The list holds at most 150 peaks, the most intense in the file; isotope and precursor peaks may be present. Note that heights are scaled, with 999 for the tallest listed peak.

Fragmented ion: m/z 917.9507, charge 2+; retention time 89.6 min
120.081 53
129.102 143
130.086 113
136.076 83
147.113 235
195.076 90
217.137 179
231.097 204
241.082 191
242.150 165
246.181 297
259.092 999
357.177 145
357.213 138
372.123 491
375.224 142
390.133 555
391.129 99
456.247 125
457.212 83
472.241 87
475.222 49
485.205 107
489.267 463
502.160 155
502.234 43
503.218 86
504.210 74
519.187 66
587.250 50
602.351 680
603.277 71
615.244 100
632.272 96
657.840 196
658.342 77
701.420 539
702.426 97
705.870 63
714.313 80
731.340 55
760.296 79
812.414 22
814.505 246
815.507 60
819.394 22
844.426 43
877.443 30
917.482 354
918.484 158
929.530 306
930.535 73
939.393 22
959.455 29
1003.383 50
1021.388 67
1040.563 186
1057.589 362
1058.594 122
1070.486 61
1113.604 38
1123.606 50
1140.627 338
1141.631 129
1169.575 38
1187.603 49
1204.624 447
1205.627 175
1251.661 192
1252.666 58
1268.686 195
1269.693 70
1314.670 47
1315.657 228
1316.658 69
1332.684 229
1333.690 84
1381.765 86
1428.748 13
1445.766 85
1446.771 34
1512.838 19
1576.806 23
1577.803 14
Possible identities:
1. EEMLQM[+15.9949]QDIVLNEVK	99%
PTMs: oxidation on M6
Molecular formula: C77H131N19O28S2
Backbone bonds with an ion: 13 of 14
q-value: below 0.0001
Protein: DNA polymerase beta (POLB, P06746)
Position in protein: 153-167
Species: Homo sapiens
Residues whose order the peaks leave open: none
Fragment matches: 129.102 y1-H2O, 130.086 y1-NH3, 147.113 y1, 231.097 a2, 241.082 b2-H2O, 242.150 internal LQ, 246.181 y2, 259.092 b2, 357.177 internal QDI, 357.213 y3-H2O, 372.123 b3-H2O, 375.224 y3, 390.133 b3, 391.129 internal M[+15.9949]QD, 456.247 internal QDIV, 472.241 y4-NH3, 475.222 a4, 485.205 b4-H2O, 489.267 y4, 502.234 internal EMLQ, 503.218 b4, 504.210 internal M[+15.9949]QDI, 519.187 internal QM[+15.9949]QD, 602.351 y5, 657.840 y11-H2O(2+), 658.342 y11-H2O(2+) 13C, 701.420 y6, 702.426 y6 13C, 714.313 b6-CH4SO, 760.296 b6-H2O, 814.505 y7, 815.507 y7 13C, 844.426 y14-H2O(2+), 929.530 y8, 930.535 y8 13C, 1003.383 b8-H2O, 1021.388 b8, 1040.563 y9-NH3, 1057.589 y9, 1058.594 y9 13C, 1070.486 b9-CH4SO, 1140.627 y10-CH4SO, 1141.631 y10-CH4SO 13C, 1187.603 y10-NH3, 1204.624 y10, 1205.627 y10 13C, 1268.686 y11-CH4SO, 1269.693 y11-CH4SO 13C, 1314.670 y11-H2O, 1315.657 y11-NH3, 1316.658 y11-NH3 13C, 1332.684 y11, 1333.690 y11 13C, 1381.765 y12-CH4SO, 1428.748 y12-NH3, 1445.766 y12, 1446.771 y12 13C, 1576.806 y13, 1577.803 y13 13C

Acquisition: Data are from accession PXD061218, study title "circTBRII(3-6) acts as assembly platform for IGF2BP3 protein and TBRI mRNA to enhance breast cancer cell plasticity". Species: Homo sapiens. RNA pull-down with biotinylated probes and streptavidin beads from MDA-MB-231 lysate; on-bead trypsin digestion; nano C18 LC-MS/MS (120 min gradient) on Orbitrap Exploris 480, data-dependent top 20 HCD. Proteolytic enzyme: trypsin. MS2 spectra: HCD, acquired on Orbitrap Exploris 480.